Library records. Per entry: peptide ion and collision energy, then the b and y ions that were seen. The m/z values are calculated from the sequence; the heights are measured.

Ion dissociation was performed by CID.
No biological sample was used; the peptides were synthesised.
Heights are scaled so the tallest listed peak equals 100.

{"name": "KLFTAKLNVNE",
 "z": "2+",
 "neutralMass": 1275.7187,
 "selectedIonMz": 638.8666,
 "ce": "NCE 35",
 "mass_to_charge": [242.19, 262.10, 345.22, 361.17, 389.25, 394.22, 401.76, 444.74, 458.78, 475.21, 490.30, 508.32, 518.28, 561.34, 565.34, 574.82, 588.30, 689.43, 716.39, 787.43, 802.52, 888.48, 916.56, 1015.63, 1035.55, 1129.67, 1148.63],
 "RelativeIntensity": [7, 17, 14, 31, 50, 5, 5, 5, 14, 14, 24, 43, 14, 40, 100, 45, 24, 21, 21, 26, 36, 48, 17, 43, 71, 14, 48],
 "assignment": ["b2", "y2", "b6^2", "y3", "b3", "y7^2", "b7^2", "y8^2", "b8^2", "y4", "b4", "b9^2", "y9^2", "b5", "b10^2", "y10^2", "y5", "b6", "y6", "y7", "b7", "y8", "b8", "b9", "y9", "b10", "y10"]}

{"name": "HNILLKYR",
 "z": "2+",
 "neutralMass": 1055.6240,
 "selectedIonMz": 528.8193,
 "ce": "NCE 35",
 "mass_to_charge": [175.12, 252.11, 338.18, 346.73, 365.19, 460.29, 466.28, 478.28, 579.36, 591.36, 692.45, 719.46, 805.53, 882.52, 919.57],
 "RelativeIntensity": [6, 48, 12, 2, 21, 60, 19, 17, 30, 15, 71, 5, 100, 5, 62],
 "assignment": ["y1", "b2", "y2", "y5^2", "b3", "y7^2", "y3", "b4", "y4", "b5", "y5", "b6", "y6", "b7", "y7"]}

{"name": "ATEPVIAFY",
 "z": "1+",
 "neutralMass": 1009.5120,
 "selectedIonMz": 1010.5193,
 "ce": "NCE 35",
 "mass_to_charge": [329.15, 399.19, 498.26, 513.27, 611.34, 612.34, 682.38, 709.39, 829.45, 838.43],
 "RelativeIntensity": [5, 1, 10, 8, 51, 1, 79, 82, 100, 9],
 "assignment": ["y2", "b4", "b5", "y4", "b6", "y5", "b7", "y6", "b8", "y7"]}

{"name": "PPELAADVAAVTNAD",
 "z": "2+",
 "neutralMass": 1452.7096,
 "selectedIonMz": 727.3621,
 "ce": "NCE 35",
 "mass_to_charge": [319.12, 420.17, 437.24, 508.28, 519.24, 579.31, 590.28, 661.32, 694.34, 760.38, 793.41, 864.45, 875.41, 935.48, 946.45, 1017.48, 1034.55, 1135.60, 1249.64],
 "RelativeIntensity": [5, 28, 2, 4, 11, 9, 12, 100, 9, 2, 16, 19, 9, 22, 4, 4, 81, 12, 2],
 "assignment": ["y3", "y4", "b4", "b5", "y5", "b6", "y6", "y7", "b7", "y8", "b8", "b9", "y9", "b10", "y10", "y11", "b11", "b12", "b13"]}

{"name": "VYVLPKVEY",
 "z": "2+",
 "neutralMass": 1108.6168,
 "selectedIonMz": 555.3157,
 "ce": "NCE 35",
 "mass_to_charge": [182.08, 263.14, 311.12, 318.17, 362.21, 374.72, 424.25, 464.78, 475.29, 505.78, 538.29, 635.34, 748.42, 799.51, 847.49, 928.55, 1010.56],
 "RelativeIntensity": [15, 53, 2, 1, 44, 2, 4, 19, 34, 9, 9, 84, 49, 7, 100, 31, 2],
 "assignment": ["y1", "b2", "y2", "y5^2", "b3", "y6^2", "y7^2", "b8^2", "b4", "y8^2", "y4", "y5", "y6", "b7", "y7", "b8", "y8"]}

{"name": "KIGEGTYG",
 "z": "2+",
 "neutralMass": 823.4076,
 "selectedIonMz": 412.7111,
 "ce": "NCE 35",
 "mass_to_charge": [239.10, 242.19, 243.14, 299.21, 340.15, 375.20, 397.17, 428.25, 485.27, 526.21, 583.24, 586.32, 749.38],
 "RelativeIntensity": [71, 21, 2, 5, 4, 85, 21, 32, 5, 5, 46, 100, 55],
 "assignment": ["y2", "b2", "b5^2", "b3", "y3", "b7^2", "y4", "b4", "b5", "y5", "y6", "b6", "b7"]}

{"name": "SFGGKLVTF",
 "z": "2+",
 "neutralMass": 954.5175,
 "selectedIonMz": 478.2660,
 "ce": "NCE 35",
 "mass_to_charge": [166.09, 235.11, 267.13, 292.13, 349.15, 366.20, 395.73, 434.75, 590.33, 607.38, 664.40, 689.40, 721.42, 790.45],
 "RelativeIntensity": [19, 33, 21, 3, 2, 1, 4, 3, 2, 3, 5, 26, 100, 25],
 "assignment": ["y1", "b2", "y2", "b3", "b4", "y3", "b8^2", "y8^2", "b6", "y5", "y6", "b7", "y7", "b8"]}

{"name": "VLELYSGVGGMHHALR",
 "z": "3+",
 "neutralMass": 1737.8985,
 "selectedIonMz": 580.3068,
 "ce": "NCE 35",
 "mass_to_charge": [213.16, 342.20, 411.21, 439.72, 455.29, 489.26, 496.30, 517.77, 561.29, 618.35, 633.36, 642.82, 690.84, 699.36, 705.38, 762.40, 764.40, 820.42, 821.42],
 "RelativeIntensity": [7, 5, 2, 3, 4, 3, 1, 10, 30, 2, 1, 33, 1, 31, 2, 2, 100, 8, 2],
 "assignment": ["b2", "b3", "y7^2", "y8^2", "b4", "y9^2", "y4", "y10^2", "y11^2", "b5", "y5", "y12^2", "b13^2", "y13^2", "b6", "b7", "y6", "y15^2", "y7"]}

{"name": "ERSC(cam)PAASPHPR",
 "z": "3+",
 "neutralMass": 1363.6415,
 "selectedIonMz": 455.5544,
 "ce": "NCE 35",
 "mass_to_charge": [136.59, 175.12, 205.12, 253.65, 267.11, 272.17, 286.15, 297.16, 315.64, 332.68, 351.16, 373.18, 386.67, 409.23, 416.72, 430.19, 478.72, 496.74, 506.28, 533.21, 540.26, 547.25, 593.32, 595.77, 618.31, 630.27, 664.35, 701.30, 735.39, 772.34, 832.44, 859.37, 956.43],
 "RelativeIntensity": [11, 9, 9, 31, 2, 27, 6, 21, 11, 8, 41, 10, 51, 19, 22, 55, 3, 3, 100, 27, 5, 20, 99, 9, 3, 2, 46, 15, 2, 15, 1, 10, 1],
 "assignment": ["y2^2", "y1", "y3^2", "y4^2", "b4^2", "y2", "b2", "y5^2", "b5^2", "y6^2", "b6^2", "b3", "b7^2", "y3", "y8^2", "b8^2", "b9^2", "y9^2", "y4", "b4", "y10^2", "b10^2", "y5", "b11^2", "y11^2", "b5", "y6", "b6", "y7", "b7", "y8", "b8", "b9"]}

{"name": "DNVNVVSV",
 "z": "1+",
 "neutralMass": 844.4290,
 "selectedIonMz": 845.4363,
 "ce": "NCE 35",
 "mass_to_charge": [329.15, 443.19, 517.30, 542.26, 616.37, 641.33, 728.36, 730.41],
 "RelativeIntensity": [2, 4, 3, 60, 1, 100, 39, 2],
 "assignment": ["b3", "b4", "y5", "b5", "y6", "b6", "b7", "y7"]}

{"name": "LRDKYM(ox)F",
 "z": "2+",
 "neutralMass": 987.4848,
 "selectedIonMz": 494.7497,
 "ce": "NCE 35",
 "mass_to_charge": [166.09, 270.19, 313.12, 338.69, 385.22, 412.21, 438.21, 476.18, 513.31, 604.28, 676.38, 719.31, 823.41],
 "RelativeIntensity": [3, 3, 6, 2, 4, 15, 1, 100, 10, 2, 8, 4, 1],
 "assignment": ["y1", "b2", "y2", "b5^2", "b3", "b6^2", "y6^2", "y3", "b4", "y4", "b5", "y5", "b6"]}

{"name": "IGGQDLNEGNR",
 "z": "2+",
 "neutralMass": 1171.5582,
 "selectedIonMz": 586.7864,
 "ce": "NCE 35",
 "mass_to_charge": [171.11, 175.12, 228.13, 289.16, 346.18, 356.19, 471.22, 473.22, 475.23, 501.73, 530.24, 698.35, 702.35, 817.38, 827.39, 884.41, 945.44, 998.45, 1002.46, 1059.48],
 "RelativeIntensity": [2, 5, 12, 8, 61, 21, 44, 17, 58, 55, 60, 10, 77, 100, 15, 3, 7, 3, 22, 35],
 "assignment": ["b2", "y1", "b3", "y2", "y3", "b4", "b5", "y8^2", "y4", "y9^2", "y10^2", "b7", "y6", "y7", "b8", "b9", "y8", "b10", "y9", "y10"]}

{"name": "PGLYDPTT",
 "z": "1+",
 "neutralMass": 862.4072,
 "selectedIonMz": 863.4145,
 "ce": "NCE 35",
 "mass_to_charge": [268.17, 318.17, 431.23, 433.19, 546.26, 643.31, 709.34, 744.36, 766.36],
 "RelativeIntensity": [3, 3, 4, 5, 100, 4, 2, 24, 3],
 "assignment": ["b3", "y3", "b4", "y4", "b5", "b6", "y6", "b7", "y7"]}